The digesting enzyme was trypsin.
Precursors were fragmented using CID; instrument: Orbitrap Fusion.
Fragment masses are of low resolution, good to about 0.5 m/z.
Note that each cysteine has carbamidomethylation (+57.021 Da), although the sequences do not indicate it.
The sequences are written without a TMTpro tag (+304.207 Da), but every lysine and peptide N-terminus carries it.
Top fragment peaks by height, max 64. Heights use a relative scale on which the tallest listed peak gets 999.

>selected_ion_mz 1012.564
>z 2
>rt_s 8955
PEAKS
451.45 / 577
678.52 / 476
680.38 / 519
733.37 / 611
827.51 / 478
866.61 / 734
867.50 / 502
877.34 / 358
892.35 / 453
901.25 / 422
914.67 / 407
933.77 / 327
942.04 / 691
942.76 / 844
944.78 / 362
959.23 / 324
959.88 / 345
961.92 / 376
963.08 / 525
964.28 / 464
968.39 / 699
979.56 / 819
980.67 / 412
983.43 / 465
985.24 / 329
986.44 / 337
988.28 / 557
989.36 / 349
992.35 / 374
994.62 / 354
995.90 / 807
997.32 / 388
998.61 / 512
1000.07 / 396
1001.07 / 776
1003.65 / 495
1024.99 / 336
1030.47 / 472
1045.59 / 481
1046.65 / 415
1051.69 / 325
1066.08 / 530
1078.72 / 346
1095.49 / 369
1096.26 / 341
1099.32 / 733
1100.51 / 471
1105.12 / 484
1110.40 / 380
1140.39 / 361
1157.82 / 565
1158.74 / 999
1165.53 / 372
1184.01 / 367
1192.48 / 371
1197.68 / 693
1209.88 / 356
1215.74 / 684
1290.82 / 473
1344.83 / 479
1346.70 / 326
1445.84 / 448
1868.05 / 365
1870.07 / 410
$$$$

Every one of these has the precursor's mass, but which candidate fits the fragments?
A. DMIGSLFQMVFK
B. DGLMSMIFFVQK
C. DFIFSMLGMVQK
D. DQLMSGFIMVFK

DFIFSMLGMVQK, option C.

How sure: 99%
Peak assignments: 451.45 y1 | 678.52 y3 | 866.61 y5 | 979.56 y6 | 1197.68 y8 | 1344.83 y9 | 680.38 b3 | 827.51 b4 | 914.67 b5 | 1045.59 b6 | 1158.74 b7 | 1215.74 b8 | 1346.70 b9 | 1445.84 b10 | 1003.65 parent-H2O^2 | 867.50 y5 M+1 | 980.67 y6 M+1